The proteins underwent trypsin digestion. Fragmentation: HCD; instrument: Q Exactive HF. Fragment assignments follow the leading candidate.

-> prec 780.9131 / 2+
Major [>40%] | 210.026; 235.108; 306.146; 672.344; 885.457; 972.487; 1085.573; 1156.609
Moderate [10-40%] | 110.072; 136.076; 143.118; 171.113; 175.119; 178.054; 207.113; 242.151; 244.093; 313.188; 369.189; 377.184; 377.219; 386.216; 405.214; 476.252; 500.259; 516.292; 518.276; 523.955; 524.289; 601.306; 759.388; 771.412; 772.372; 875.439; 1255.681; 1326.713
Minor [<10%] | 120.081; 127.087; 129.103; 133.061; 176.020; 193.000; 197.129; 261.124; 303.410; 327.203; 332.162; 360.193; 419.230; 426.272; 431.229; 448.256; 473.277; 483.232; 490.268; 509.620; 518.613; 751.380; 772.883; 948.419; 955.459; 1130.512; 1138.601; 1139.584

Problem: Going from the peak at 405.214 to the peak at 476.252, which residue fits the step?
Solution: Gap 71.038: alanine (A), residue mass 71.037.

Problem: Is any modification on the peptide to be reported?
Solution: No.

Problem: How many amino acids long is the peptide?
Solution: The peptide has 15 residues.

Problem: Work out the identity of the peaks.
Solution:
136.076  imm(Y)
143.118  int. AV-CO
171.113  int. AV
175.119  y1+
207.113  a2+
235.108  b2+
242.151  int. AAV
306.146  b3+
313.188  int. AAVA
369.189  y3-NH3+
377.219  a4+
386.216  y3+
405.214  b4+
448.256  a5+
476.252  b5+
483.232  y4-NH3+
500.259  y4+
601.306  y5+
672.344  y6+
771.412  y7+
885.457  y8+
955.459  y9-NH3+
972.487  y9+
1085.573  y10+
1138.601  y11-H2O+
1139.584  y11-NH3+
1156.609  y11+
1255.681  y12+
1326.713  y13+

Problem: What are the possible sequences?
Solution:
#1 YAAVALSNVATNPNR, high

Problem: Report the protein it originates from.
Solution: Right handed beta helix domain-containing protein (NITINOP_2435, A0A0S4KUD4), residues 113 to 127.

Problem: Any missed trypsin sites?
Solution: Missed cleavages: none.